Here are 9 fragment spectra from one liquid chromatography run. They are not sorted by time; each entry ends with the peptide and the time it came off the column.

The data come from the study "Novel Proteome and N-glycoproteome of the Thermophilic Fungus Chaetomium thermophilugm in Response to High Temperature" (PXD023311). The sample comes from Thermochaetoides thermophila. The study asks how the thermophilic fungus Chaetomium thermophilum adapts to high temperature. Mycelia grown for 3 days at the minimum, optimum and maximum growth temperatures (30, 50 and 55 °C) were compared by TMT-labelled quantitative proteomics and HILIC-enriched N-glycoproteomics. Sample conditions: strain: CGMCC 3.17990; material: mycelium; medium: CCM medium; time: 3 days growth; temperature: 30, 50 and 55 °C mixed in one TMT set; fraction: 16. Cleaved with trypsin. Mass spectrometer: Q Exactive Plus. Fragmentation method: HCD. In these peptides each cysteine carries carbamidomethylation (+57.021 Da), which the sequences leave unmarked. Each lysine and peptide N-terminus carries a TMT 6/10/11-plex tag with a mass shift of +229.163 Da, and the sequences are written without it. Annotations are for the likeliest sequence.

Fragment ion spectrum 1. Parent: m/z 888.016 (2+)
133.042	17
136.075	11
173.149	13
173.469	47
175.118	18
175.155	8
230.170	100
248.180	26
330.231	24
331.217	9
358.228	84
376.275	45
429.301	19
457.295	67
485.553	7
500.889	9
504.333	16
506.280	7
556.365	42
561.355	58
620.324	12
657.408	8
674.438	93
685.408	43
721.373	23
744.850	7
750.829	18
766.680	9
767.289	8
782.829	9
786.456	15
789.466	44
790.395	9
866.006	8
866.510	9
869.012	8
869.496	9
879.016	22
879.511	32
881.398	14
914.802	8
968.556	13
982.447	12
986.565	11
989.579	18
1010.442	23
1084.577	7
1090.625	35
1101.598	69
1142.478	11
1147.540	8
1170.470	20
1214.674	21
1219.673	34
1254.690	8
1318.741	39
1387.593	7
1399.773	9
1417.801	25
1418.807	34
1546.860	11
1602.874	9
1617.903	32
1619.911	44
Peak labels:
376.275	y1 +K
504.333	y2 +Q
561.355	y3 +G
674.438	y4 +I
789.466	y5 +D
989.579	y7 +TV
1090.625	y8 +T
1219.673	y9 +E
1318.741	y10 +V
1417.801	y11 +V
358.228	b1 +Q
457.295	b2 +V
556.365	b3 +V
685.408	b4 +E
786.456	b5 +T
986.565	b7 +TV
1101.598	b8 +D
1214.674	b9 +I
1399.773	b11 +GQ
657.408	y4-17
869.496	b6-18
968.556	b7-18
1084.577	b8-17
330.231	a1
429.301	a2
879.016	parent-18(2+)
879.511	parent-17(2+)
230.170	whole tag
1418.807	y11+i
Interpretation: QVVETTVDIGQK - 99%
tR = 19.8 min

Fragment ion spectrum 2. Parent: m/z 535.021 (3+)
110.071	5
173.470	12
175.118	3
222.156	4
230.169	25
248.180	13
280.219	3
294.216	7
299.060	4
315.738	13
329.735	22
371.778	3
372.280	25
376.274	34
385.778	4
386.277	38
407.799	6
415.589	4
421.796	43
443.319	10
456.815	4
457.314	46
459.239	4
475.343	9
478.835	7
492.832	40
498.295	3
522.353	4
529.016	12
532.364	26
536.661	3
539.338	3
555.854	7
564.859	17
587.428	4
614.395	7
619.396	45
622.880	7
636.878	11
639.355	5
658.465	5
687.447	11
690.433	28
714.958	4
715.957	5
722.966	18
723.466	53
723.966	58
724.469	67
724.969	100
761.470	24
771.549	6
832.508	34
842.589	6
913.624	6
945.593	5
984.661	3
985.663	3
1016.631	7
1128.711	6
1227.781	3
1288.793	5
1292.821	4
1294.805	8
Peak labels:
376.274	y1 +K
475.343	y2 +V
532.364	y3 +G
619.396	y4 +S
690.433	y5 +A
761.470	y6 +A
832.508	y7 +A
945.593	y8 +I
1016.631	y9 +A
587.428	b1 +K
294.216	b1(2+)
658.465	b2 +A
329.735	b2(2+)
771.549	b3 +I
386.277	b3(2+)
842.589	b4 +A
421.796	b4(2+)
913.624	b5 +A
457.314	b5(2+)
984.661	b6 +A
492.832	b6(2+)
1128.711	b8 +SG
564.859	b8(2+)
1227.781	b9 +V
614.395	b9(2+)
555.854	b8-18(2+)
529.016	parent-18(3+)
230.169	whole tag
985.663	b6+i
Interpretation: KAIAAASGVK - 99%
tR = 13.8 min

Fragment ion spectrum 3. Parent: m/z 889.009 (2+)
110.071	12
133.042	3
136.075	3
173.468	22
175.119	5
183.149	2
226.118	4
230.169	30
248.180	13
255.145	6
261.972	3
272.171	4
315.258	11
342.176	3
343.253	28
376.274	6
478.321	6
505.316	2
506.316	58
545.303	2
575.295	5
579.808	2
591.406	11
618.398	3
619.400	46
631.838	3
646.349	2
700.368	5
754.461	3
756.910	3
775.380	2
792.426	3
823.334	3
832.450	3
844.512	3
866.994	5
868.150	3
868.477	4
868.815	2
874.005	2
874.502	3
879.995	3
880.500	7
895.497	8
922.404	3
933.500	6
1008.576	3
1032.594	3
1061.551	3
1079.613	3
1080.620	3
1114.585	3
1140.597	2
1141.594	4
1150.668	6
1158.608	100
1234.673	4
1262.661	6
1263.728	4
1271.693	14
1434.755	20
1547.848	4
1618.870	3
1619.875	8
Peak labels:
175.119	y1 +R
272.171	y2 +P
545.303	y5 +VSS
646.349	y6 +T
832.450	y8 +SV
933.500	y9 +T
1061.551	y10 +Q
1158.608	y11 +P
579.808	y11(2+)
1271.693	y12 +I
1434.755	y13 +Y
343.253	b1 +L
506.316	b2 +Y
619.400	b3 +I
844.512	b5 +PQ
1032.594	b7 +TS
255.145	y2-17
342.176	y3-17
1140.597	y11-18
315.258	a1
478.321	a2
591.406	a3
879.995	parent-18(2+)
226.118	int PQ
136.075	Y immonium
230.169	whole tag
Interpretation: LYIPQTSVTVSSPR - 99%
tR = 23.7 min

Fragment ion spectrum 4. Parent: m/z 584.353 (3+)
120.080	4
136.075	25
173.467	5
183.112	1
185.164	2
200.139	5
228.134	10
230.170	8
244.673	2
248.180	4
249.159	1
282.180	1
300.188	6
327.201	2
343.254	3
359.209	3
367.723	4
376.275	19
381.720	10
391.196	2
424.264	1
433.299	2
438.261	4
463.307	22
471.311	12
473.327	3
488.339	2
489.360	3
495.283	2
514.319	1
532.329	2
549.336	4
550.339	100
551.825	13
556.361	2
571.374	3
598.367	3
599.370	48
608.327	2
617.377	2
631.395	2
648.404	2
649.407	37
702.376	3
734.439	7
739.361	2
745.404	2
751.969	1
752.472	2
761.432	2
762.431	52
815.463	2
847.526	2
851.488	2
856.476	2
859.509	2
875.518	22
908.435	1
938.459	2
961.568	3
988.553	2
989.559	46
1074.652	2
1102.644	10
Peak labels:
376.275	y1 +K
463.307	y2 +S
550.339	y3 +S
649.407	y4 +V
343.254	b1 +L
471.311	b2 +Q
599.370	b3 +Q
762.431	b4 +Y
875.518	b5 +I
989.559	b6 +N
1102.644	b7 +L
532.329	y3-18
631.395	y4-18
859.509	y6-17
745.404	b4-17
571.374	a3
734.439	a4
847.526	a5
961.568	a6
1074.652	a7
200.139	int IN-28
228.134	int IN
282.180	int LVS-18
300.188	int LVS
327.201	int NLV
391.196	int YIN
136.075	Y immonium
230.170	whole tag
Interpretation: LQQYINLVSSK - 99%
tR = 31.5 min

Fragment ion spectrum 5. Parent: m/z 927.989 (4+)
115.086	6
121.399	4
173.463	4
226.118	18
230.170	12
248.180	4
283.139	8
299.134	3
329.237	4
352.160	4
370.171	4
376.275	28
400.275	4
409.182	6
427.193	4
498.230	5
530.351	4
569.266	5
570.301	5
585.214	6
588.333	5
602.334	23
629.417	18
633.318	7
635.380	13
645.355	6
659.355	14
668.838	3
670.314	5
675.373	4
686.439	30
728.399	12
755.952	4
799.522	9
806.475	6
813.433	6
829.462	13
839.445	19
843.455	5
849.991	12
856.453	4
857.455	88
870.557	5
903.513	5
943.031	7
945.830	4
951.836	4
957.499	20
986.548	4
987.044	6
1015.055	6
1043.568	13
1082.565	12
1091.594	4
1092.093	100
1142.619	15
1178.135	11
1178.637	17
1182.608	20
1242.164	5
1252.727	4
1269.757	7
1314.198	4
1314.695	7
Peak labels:
376.275	y1 +K
903.513	y6
1269.757	y9 +PIR
635.380	y9(2+)
755.952	y11(2+) +QI
849.991	y13(2+) +ST
943.031	y14(2+) +W
986.548	y15(2+) +S
1015.055	y16(2+) +G
1043.568	y17(2+) +G
1092.093	y18(2+) +P
728.399	y18(3+)
1142.619	y19(2+) +T
1178.135	y20(2+) +A
1242.164	y22(2+) +GA
1314.198	y24(2+) +GS
329.237	b1 +V
400.275	b2 +A
602.334	b4 +SD
659.355	b5 +G
857.455	b7 +PT
1082.565	b9 +PQ
1252.727	y9-17
839.445	b7-18
829.462	a7
226.118	int PQ
283.139	int PQG
299.134	int PGGS
370.171	int PQGS
427.193	int PQGSG
498.230	int PQGSGA
230.170	whole tag
987.044	y15(2+)+i
1178.637	y20(2+)+i
1314.695	y24(2+)+i
Interpretation: VASDGPTPQGSGAATPGGSWSTQIPIRPALMDK - 99%
tR = 26.7 min

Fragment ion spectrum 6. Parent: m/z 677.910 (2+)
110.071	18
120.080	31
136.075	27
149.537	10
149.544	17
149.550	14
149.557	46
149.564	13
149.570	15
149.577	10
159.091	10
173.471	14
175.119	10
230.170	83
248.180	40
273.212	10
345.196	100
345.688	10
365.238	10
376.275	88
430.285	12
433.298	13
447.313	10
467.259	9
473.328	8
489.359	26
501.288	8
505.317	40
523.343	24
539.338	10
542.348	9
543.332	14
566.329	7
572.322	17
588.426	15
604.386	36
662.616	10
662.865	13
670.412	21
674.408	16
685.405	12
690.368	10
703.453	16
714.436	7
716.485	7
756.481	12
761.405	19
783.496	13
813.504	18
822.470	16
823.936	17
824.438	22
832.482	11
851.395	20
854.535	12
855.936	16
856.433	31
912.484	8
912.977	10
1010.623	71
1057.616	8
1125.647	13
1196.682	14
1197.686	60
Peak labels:
376.275	y1 +K
523.343	y2 +F
670.412	y3 +F
783.496	y4 +L
854.535	y5 +A
1010.623	y7 +GV
345.196	b1 +D
501.288	b3 +GV
572.322	b4 +A
685.405	b5 +L
832.482	b6 +F
120.080	F immonium
230.170	whole tag
Interpretation: DGVALFFK - 99%
tR = 32.2 min

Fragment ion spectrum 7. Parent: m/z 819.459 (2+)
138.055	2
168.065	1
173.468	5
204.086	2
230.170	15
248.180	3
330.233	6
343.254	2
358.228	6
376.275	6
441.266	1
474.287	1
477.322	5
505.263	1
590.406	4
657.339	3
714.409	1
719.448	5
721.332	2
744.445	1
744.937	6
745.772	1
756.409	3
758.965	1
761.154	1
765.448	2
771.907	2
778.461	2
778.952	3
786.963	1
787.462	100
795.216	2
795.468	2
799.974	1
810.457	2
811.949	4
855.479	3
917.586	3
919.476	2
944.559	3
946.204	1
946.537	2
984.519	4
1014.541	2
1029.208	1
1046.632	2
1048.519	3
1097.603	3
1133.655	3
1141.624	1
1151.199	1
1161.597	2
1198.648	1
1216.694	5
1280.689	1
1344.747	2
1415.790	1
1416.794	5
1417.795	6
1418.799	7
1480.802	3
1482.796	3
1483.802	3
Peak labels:
376.275	y1 +K
477.322	y2 +T
590.406	y3 +I
719.448	y4 +E
917.586	y6 +VV
1046.632	y7 +E
1133.655	y8 +S
1280.689	y9 +M(ox)
358.228	b1 +Q
505.263	b2 +M(ox)
721.332	b4 +SE
919.476	b6 +VV
1048.519	b7 +E
1161.597	b8 +I
1216.694	y9-64
441.266	b2-64
657.339	b4-64
756.409	b5-64
855.479	b6-64
984.519	b7-64
1097.603	b8-64
1198.648	b9-64
330.233	a1
787.462	parent-64(2+)
810.457	parent-18(2+)
230.170	whole tag
Interpretation: QM(ox)SEVVEITK - 99%
tR = 17.7 min

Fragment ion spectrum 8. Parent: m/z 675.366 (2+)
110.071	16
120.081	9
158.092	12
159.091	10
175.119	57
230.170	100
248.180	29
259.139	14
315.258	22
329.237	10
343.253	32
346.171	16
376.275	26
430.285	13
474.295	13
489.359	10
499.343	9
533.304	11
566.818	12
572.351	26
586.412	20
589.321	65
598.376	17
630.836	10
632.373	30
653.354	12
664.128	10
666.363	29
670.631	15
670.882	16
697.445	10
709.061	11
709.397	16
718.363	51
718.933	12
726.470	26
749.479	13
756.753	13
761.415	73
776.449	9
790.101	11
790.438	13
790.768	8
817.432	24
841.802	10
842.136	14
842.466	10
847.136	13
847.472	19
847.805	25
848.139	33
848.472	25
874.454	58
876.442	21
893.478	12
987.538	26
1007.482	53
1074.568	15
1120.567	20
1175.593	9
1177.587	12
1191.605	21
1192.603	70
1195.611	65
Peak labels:
175.119	y1 +R
533.304	y5
632.373	y6 +V
761.415	y7 +E
876.442	y8 +D
1007.482	y9 +M
343.253	b1 +L
474.295	b2 +M
589.321	b3 +D
718.363	b4 +E
817.432	b5 +V
874.454	b6 +G
987.538	b7 +L
1074.568	b8 +S
158.092	y1-17
259.139	y2-17
346.171	y3-17
315.258	a1
666.363	parent-18(2+)
230.170	whole tag
Interpretation: LMDEVGLSTR - 99%
tR = 23.2 min

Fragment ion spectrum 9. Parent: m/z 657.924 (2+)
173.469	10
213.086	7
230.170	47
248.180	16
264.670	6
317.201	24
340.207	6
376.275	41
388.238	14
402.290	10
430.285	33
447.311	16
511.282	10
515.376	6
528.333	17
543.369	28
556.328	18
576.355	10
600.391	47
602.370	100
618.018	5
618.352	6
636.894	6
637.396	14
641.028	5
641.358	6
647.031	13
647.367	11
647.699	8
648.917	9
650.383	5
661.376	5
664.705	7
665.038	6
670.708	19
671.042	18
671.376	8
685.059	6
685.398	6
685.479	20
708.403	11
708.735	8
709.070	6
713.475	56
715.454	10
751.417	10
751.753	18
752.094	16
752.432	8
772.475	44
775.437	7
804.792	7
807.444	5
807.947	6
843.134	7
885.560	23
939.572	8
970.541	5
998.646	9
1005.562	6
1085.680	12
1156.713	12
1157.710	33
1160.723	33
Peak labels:
376.275	y1 +K
602.370	y3 +PE
715.454	y4 +L
772.475	y5 +G
885.560	y6 +L
998.646	y7 +L
317.201	b1 +S
430.285	b2 +L
543.369	b3 +L
600.391	b4 +G
713.475	b5 +L
939.572	b7 +PE
402.290	a2
515.376	a3
685.479	a5
648.917	parent-18(2+)
230.170	whole tag
Interpretation: SLLGLPEK - 99%
tR = 25.3 min